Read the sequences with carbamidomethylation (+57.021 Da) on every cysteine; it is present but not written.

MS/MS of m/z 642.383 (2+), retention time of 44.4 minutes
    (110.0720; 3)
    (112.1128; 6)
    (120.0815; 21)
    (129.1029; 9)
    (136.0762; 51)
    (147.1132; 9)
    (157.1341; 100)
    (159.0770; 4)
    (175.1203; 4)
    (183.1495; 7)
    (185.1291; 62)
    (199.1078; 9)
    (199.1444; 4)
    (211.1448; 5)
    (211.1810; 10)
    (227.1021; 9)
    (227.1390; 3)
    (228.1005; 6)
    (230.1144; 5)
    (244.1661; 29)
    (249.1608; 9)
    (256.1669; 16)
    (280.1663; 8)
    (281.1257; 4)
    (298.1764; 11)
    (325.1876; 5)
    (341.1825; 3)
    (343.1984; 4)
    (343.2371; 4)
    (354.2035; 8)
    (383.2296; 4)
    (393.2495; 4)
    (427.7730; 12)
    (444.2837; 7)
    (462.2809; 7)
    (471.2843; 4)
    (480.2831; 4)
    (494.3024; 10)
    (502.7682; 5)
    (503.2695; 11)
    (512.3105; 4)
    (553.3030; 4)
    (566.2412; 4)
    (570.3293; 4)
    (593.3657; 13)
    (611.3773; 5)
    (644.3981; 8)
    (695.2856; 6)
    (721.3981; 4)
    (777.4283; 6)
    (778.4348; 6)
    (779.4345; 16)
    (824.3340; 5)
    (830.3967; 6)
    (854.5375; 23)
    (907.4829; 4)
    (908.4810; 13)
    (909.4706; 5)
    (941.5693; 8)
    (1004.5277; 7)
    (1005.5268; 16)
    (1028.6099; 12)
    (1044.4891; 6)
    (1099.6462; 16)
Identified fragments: y1 147.1132; y2 244.1661; y3 343.2371; y4 444.2837; y6 644.3981; y8 854.5375; y8++ 427.7730; y9 941.5693; y9++ 471.2843; y10 1028.6099; y11 1099.6462; b2 185.1291; b3 256.1669; b4 343.1984; y1-H2O 129.1029; y2-NH3 227.1390; y9-H2O++ 462.2809; b4-H2O 325.1876; a2 157.1341; internal-AS 159.0770; internal-PI-CO 183.1495; internal-PI 211.1448; internal-SPI-H2O 280.1663; internal-SPI 298.1764; internal-PISIT 512.3105; internal-PISITV 611.3773
Top hit: AIASSPISITVPK
P(correct): 99%
Competing matches: none
Elemental formula: C58H102N14O18 | Monoisotopic mass: 1282.7497 Da | Matched intensity: 55%

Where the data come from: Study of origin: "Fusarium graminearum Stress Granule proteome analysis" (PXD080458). Origin (species): Fusarium graminearum. Experimental condition: extract: stress granule-enriched fraction. The protein sample was treated with trypsin for digestion. Instrument used: Q Exactive.